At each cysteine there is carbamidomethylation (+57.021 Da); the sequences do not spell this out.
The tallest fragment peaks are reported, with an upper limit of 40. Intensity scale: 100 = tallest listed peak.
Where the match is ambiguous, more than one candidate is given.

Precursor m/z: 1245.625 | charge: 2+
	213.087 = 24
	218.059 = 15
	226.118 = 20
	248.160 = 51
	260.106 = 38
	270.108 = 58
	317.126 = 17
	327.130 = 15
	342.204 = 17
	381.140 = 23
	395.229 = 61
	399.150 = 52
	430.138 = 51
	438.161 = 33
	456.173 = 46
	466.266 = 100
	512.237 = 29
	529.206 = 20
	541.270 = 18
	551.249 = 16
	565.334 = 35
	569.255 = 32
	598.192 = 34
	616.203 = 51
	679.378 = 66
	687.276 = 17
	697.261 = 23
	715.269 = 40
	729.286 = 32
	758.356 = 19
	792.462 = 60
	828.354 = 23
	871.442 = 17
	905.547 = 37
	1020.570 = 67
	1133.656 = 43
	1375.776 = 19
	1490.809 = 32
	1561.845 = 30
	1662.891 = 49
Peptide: VCGPDGEITADELIDILNVAFTK (confidence 0.99)
Modified residues: only the fixed ones
Molecular formula: C109H176N26O38S
Matched intensity: 76%
Bond coverage: 17 of 22
From protein: Calpain A (EmuJ_000911200, A0A068Y9K5)
Protein positions: 610-632
Precursor neutral mass: 2489.235 Da
Order not shown by the fragments: V1-C2, P4-D5, G6-E7, E12-L13, T22-K23
Matched peaks: y2 = 248.160, y3 = 395.229, y4 = 466.266, y5 = 565.334, y6 = 679.378, y7 = 792.462, y8 = 905.547, y9 = 1020.570, y10 = 1133.656, y12 = 1375.776, y13 = 1490.809, y14 = 1561.845, y15 = 1662.891, b2 = 260.106, b3 = 317.126, b5 = 529.206, b7 = 715.269, b8 = 828.354, b7-H2O = 697.261, a7 = 687.276, int. PD = 213.087, int. CG = 218.059, int. GPD = 270.108, int. GPDG = 327.130, int. LID = 342.204, int. PDGE = 399.150, int. CGPD = 430.138, int. PDGEI = 512.237

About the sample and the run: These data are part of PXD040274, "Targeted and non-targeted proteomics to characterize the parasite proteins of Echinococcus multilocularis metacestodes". Source organism: Echinococcus multilocularis. Experimental condition: material: metacestode vesicle tissue; method: nanoLC C18, Q Exactive, data-dependent label-free. Proteolysis was carried out with trypsin. Fragmentation type: HCD.